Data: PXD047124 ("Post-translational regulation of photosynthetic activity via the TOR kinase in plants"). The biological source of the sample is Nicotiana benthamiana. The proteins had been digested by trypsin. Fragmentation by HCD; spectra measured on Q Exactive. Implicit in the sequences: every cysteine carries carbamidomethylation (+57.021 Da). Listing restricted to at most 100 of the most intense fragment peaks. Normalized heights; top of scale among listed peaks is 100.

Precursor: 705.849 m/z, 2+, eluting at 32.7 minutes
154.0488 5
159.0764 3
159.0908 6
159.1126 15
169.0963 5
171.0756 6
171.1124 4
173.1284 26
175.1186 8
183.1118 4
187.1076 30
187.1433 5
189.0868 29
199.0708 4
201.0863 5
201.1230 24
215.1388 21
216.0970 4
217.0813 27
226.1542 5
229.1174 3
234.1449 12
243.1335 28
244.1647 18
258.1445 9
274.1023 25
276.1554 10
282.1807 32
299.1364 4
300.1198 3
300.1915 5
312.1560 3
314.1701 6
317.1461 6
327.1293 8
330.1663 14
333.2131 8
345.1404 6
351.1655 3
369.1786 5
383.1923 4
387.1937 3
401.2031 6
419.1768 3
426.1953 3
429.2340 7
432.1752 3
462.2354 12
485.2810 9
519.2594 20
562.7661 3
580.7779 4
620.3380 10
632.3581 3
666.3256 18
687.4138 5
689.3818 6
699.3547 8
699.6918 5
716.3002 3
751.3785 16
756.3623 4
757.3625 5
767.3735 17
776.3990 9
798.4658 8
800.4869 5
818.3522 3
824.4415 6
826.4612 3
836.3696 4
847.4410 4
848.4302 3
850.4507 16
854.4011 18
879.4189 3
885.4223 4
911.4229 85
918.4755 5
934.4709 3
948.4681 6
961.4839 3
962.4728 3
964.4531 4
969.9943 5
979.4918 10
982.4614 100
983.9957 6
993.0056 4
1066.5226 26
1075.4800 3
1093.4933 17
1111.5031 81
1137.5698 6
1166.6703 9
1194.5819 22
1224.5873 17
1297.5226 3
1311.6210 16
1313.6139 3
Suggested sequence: VSIEAGSTFGWEK
Conf.: secure
Mods: none
Formula: C64H95N15O21
Monoisotopic mass: 1409.6827 Da
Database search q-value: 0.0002
Neutral mass: 1409.683 Da
Stretches of unproven order: E12-K13
Fragment annotation:
y2 +EK: 276.1554
y3 +W: 462.2354
y4 +G: 519.2594
y5 +F: 666.3256
y6 +T: 767.3735
y7 +S: 854.4011
y8 +G: 911.4229
y9 +A: 982.4614
y10 +E: 1111.5031
y11 +I: 1224.5873
y12 +S: 1311.6210
b2 +VS: 187.1076
b3 +I: 300.1915
b4 +E: 429.2340
y2-H2O: 258.1445
y9-H2O: 964.4531
y10-H2O: 1093.4933
b2-H2O: 169.0963
b3-H2O: 282.1807
a2: 159.1126
internal ST-H2O: 171.0756
internal SI-CO: 173.1284
internal SI-H2O: 183.1118
internal ST: 189.0868
internal EA: 201.0863
internal SI: 201.1230
internal IE-CO: 215.1388
internal AGS: 216.0970
internal IE: 243.1335
internal SIE-H2O: 312.1560
internal IEA: 314.1701
internal AGST: 317.1461
internal SIE: 330.1663
internal EAGS: 345.1404
internal SIEA: 401.2031
imm. W: 159.0908